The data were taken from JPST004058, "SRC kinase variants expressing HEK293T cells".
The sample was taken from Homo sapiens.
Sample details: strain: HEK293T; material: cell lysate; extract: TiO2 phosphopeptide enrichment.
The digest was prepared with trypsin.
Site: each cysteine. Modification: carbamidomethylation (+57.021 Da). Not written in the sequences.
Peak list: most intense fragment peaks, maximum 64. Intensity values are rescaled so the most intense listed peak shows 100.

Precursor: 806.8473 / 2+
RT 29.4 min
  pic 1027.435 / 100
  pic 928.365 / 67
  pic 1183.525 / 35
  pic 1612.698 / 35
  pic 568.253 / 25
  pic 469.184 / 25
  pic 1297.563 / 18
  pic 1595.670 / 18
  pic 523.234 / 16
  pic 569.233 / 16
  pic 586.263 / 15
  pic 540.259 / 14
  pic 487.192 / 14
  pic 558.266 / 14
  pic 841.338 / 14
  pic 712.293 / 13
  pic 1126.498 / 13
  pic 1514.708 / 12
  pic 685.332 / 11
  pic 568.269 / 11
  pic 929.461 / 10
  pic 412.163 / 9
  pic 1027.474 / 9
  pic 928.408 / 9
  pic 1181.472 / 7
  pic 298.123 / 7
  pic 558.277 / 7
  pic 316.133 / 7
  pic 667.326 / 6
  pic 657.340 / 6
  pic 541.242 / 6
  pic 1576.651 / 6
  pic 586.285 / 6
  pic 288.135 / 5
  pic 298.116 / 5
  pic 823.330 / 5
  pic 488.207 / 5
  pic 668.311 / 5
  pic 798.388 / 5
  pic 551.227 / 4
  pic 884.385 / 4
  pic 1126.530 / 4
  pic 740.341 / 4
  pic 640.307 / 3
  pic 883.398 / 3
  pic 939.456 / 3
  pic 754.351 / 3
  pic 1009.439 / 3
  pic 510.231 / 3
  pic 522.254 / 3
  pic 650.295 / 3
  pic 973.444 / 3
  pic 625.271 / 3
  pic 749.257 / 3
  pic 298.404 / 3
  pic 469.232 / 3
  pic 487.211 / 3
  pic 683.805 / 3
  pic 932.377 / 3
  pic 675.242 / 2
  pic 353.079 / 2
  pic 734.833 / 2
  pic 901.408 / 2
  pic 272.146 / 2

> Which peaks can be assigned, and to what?
510.23 y_4, 625.27 y_5 +D, 712.29 y_6 +S, 841.34 y_7 +E, 928.37 y_8 +S, 1027.44 y_9 +V, 1126.50 y_10 +V, 1183.53 y_11 +G, 1297.56 y_12 +N, 316.13 b_2 +EW, 487.19 b_4 +NG, 586.26 b_5 +V, 685.33 b_6 +V, 901.41 b_8 +SE, 823.33 y_7-H2O, 929.46 y_9-H3PO4, 1009.44 y_9-H2O, 298.12 b_2-H2O, 412.16 b_3-H2O, 469.18 b_4-H2O, 568.25 b_5-H2O, 569.23 b_5-NH3, 667.33 b_6-H2O, 668.31 b_6-NH3, 754.35 b_7-H2O, 883.40 b_8-H2O, 884.39 b_8-NH3, 288.14 a_2, 558.27 a_5, 657.34 a_6, 1612.70 precursor

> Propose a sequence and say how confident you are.
EWNGVVSESDS(ph)PVK
Match confidence: 0.99

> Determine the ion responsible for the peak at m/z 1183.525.
m/z 1183.525 = y_11; the last 11 residues (GVVSESDSPVK), charge 1+.

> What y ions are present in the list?
y4, y5, y6, y7, y8, y9, y10, y11 and y12.